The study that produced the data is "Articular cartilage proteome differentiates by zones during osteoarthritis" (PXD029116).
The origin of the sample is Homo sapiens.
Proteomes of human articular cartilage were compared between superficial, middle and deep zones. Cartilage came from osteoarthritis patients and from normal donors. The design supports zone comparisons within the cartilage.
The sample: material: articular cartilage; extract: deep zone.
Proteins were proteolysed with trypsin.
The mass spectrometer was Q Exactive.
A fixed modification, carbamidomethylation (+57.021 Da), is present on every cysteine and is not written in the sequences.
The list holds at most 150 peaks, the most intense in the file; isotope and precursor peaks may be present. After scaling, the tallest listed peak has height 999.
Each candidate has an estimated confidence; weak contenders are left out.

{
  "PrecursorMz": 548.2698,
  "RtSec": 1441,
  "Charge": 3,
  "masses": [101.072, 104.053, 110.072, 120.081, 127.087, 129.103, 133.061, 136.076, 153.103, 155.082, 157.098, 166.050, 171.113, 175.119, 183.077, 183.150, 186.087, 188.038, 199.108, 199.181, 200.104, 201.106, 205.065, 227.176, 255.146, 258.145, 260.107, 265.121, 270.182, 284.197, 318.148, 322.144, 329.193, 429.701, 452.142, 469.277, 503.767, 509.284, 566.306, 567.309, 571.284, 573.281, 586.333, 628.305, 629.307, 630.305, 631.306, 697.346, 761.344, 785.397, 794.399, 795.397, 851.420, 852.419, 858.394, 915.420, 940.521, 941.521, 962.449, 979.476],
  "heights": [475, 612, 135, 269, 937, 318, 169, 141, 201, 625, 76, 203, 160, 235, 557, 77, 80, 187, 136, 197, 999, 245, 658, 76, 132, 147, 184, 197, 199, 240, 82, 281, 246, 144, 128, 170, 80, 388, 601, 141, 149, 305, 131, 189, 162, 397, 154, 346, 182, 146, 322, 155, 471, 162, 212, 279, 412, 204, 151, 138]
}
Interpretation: AQLGVMQGPMGP(ox)MGPR
Confidence in the match: tentative, 50%
Other possibilities: AQLGVMQGPMGPM(ox)GPR (tentative, 50%)
These differ only in where the modification sits.
Protein match: Collagen alpha-1(II) chain (COL2A1, P02458) | Position in protein: 194-209 | Observed mass: 1641.788 Da
Fragment matches for the first candidate:
imm. Q: 101.072
imm. M: 104.053
y1: 175.119
b2-17: 183.077
b2: 200.104
b2 iso1: 201.106
y2-17: 255.146
int. LGV: 270.182
y3: 329.193
y8^2: 429.701
b5: 469.277
y5: 573.281
y6: 630.305
y6 iso1: 631.306
y7: 761.344
b8: 785.397
y8: 858.394
y9: 915.420